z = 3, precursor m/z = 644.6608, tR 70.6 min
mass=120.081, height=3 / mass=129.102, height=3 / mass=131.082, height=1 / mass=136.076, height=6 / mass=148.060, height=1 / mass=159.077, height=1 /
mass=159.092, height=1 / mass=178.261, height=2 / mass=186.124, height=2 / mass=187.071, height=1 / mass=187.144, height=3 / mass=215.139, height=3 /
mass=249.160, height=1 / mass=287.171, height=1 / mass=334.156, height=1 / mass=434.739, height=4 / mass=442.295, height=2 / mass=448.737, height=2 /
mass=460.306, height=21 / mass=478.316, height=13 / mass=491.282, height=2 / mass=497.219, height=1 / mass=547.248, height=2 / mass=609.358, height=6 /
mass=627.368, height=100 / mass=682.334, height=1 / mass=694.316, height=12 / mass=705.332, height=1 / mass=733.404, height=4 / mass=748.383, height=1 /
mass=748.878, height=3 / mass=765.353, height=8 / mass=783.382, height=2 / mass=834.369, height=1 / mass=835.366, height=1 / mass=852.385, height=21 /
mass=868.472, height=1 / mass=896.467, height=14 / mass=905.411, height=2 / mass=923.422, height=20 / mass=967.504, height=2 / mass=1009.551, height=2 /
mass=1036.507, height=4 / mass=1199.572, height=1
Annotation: y1 +E 148.060 | y4 +RNE 547.248 | y5 +F 694.316 | y6 +A 765.353 | y7 +S 852.385 | y8 +A 923.422 | y9 +I 1036.507 | y10 +Y 1199.572 | b2 +IT 215.139 | b6 733.404 | b7 +Y 896.467 | b7 2+ 448.737 | b8 +I 1009.551 | y7-H2O 834.369 | y7-NH3 835.366 | y8-H2O 905.411 | a2 187.144 | a7 868.472 | internal TGK 287.171 | internal WFY 497.219 | immonium F 120.081 | immonium Y 136.076 | immonium W 159.092
Peptide matches:
#1 ITGKWFYIASAFRNEE - secure
Modified residues: none; Chemical formula: C91H130N22O25; Precursor mass error: +1.5 ppm; Explained intensity: 40%; Bonds covered: 9 of 15; Observed mass: 1930.961 Da

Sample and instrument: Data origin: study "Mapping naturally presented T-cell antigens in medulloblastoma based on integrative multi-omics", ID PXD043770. In terms of species, the sample is from Homo sapiens. Conditions of this sample: material: brain tumor tissue; clinical group: medulloblastoma; extract: HLA class II immunoprecipitation (Tü39 and L243). Protease: none. Run on Orbitrap Fusion Lumos, fragmented with HCD.